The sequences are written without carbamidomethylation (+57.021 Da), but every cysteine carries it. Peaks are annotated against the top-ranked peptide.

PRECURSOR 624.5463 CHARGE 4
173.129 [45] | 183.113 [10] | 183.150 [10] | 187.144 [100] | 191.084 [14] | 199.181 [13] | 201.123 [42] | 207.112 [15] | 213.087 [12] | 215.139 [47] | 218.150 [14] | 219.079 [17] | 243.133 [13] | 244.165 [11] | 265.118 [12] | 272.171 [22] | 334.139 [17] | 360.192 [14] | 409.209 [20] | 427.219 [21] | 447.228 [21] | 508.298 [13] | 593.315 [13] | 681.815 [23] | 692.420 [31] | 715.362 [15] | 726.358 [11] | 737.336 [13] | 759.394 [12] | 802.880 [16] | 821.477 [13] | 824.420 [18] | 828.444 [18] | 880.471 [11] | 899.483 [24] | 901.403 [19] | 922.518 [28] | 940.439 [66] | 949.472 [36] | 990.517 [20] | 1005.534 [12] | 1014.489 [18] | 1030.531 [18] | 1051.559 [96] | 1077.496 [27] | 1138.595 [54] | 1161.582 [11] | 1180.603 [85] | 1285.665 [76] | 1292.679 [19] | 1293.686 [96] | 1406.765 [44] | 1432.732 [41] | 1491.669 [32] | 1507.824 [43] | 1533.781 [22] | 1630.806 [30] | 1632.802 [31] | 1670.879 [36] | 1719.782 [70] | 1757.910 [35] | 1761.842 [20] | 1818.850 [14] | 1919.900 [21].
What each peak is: 1719.78 is y15, 940.44 is y8, 1491.67 is y13, 1077.50 is y9, 681.82 is y12^2, 427.22 is b4-18, 1919.90 is y17, 802.88 is y14^2, 1818.85 is y16, 737.34 is y13-18^2, 213.09 is b2-18
Rank 1: ETLTMTVDLEDAVHPSHEDVEK (0.90)
Theoretical neutral mass: 2494.1533 Da | Matched intensity: 17% | Source protein: Hypoxia up-regulated protein 1 (NEMVEDRAFT_v1g172038, A7SM46) | Taxon: Nematostella vectensis

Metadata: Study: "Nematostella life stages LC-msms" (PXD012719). Sample organism: Nematostella vectensis. Digestion: trypsin. The spectra were recorded on Q Exactive. Where isotope peaks gave a fragment's charge, it was converted to its singly charged m/z.